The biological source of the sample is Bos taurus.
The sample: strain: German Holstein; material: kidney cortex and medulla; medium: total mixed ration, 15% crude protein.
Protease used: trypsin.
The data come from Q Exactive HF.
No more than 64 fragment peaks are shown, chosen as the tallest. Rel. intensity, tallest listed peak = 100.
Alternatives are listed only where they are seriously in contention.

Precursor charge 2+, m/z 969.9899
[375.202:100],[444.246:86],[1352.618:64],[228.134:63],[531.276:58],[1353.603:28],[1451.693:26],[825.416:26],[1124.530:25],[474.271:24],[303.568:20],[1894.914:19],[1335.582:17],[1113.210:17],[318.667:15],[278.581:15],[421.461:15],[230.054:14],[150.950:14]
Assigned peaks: 444.246 y(4), 531.276 y(5), 825.416 y(7), 1124.530 y(11), 1352.618 y(13), 1451.693 y(14), 228.134 b(2), 375.202 b(3), 1335.582 y(13)-NH3, 474.271 NFLV internal
Best match: INFLVNNGGGQFFSPAEK (0.90)
Modifications: none | Molecular formula: C89H131N23O26 | Mass error: +0.9 ppm | Explained intensity: 76% | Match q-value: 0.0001 | Protein's organism: Bos taurus | Residues whose order the peaks leave open: I1-N2, G8-Q11, P15-K18